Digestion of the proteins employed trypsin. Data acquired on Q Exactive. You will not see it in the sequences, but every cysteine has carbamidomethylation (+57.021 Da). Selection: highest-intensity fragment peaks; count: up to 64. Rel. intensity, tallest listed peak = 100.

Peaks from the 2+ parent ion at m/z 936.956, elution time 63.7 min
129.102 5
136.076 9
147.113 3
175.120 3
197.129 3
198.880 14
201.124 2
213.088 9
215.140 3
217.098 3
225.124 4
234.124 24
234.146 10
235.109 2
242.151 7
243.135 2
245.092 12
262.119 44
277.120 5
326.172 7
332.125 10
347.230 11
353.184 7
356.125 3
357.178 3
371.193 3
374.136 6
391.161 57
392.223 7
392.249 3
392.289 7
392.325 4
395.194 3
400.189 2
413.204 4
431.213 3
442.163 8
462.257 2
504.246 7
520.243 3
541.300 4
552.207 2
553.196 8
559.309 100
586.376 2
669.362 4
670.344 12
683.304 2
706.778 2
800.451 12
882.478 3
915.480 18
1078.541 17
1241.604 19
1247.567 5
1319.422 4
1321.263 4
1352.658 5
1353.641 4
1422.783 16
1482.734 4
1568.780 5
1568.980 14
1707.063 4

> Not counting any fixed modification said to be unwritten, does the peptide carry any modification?
No, none.

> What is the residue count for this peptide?
15 residues long.

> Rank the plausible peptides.
NFELQYYDLQPDISK (almost certain)

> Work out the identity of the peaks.
- 147.113: y1
- 234.146: y2
- 347.230: y3
- 462.257: y4
- 559.309: y5
- 800.451: y7
- 915.480: y8
- 1078.541: y9
- 1241.604: y10
- 262.119: b2
- 391.161: b3
- 504.246: b4
- 129.102: y1-18
- 541.300: y5-18
- 669.362: y6-18
- 670.344: y6-17
- 245.092: b2-17
- 374.136: b3-17
- 234.124: a2
- 201.124: IS internal
- 213.088: PD internal
- 215.140: EL-28 internal
- 225.124: EL-18 internal
- 242.151: LQ internal
- 243.135: EL internal
- 277.120: FE internal
- 326.172: PDI internal
- 353.184: ELQ-18 internal
- 357.178: DLQ internal
- 371.193: ELQ internal
- 413.204: PDIS internal
- 442.163: YYD internal
- 520.243: YDLQ internal
- 136.076: immonium Y

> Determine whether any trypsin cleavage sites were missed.
It has none.

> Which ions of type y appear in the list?
y1, y2, y3, y4, y5, y7, y8, y9 and y10.

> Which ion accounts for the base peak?
m/z 559.309 is assigned as y5, that is, the last 5 residues (PDISK), charge 1+.